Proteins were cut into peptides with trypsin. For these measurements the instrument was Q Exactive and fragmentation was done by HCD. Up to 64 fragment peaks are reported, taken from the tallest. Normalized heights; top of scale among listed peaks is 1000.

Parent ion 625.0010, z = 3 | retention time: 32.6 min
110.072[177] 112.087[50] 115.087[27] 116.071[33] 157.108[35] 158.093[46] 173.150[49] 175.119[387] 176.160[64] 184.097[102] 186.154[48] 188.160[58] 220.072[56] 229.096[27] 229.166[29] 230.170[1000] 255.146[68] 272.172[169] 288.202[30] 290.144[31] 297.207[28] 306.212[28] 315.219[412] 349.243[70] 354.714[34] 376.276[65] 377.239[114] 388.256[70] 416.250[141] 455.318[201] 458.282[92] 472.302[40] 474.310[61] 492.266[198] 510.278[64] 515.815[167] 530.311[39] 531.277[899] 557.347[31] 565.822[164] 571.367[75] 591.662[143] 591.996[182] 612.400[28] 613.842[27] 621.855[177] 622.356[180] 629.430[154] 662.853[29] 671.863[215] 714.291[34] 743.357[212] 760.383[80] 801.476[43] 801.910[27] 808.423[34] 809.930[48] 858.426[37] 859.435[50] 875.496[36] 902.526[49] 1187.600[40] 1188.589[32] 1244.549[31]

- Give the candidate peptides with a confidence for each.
  [TMT6plex]-WDPDK[Succinyl]TGDK[TMT6plex]PR - high

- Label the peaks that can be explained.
  * 112.087 = Imm-R-NH3
* 157.108 = y1-H2O
* 158.093 = y1-NH3
* 175.119 = y1
* 230.170 = cleaved tag
* 255.146 = y2-NH3
* 272.172 = y2
* 315.219 = y3++
* 388.256 = a1
* 416.250 = b1
* 455.318 = K[TMT6plex]P internal
* 530.311 = GDK[TMT6plex] internal
* 531.277 = b2
* 565.822 = y7++
* 612.400 = y3-NH3
* 629.430 = y3
* 662.853 = y9-H2O++
* 671.863 = y9++
* 714.291 = PDK[Succinyl]TGD internal
* 743.357 = b4
* 801.476 = y5
* 902.526 = y6

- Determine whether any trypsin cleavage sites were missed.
  None were missed.

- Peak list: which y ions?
  y1, y2, y3, y5, y6, y7 and y9.

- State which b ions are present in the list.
  b1, b2 and b4.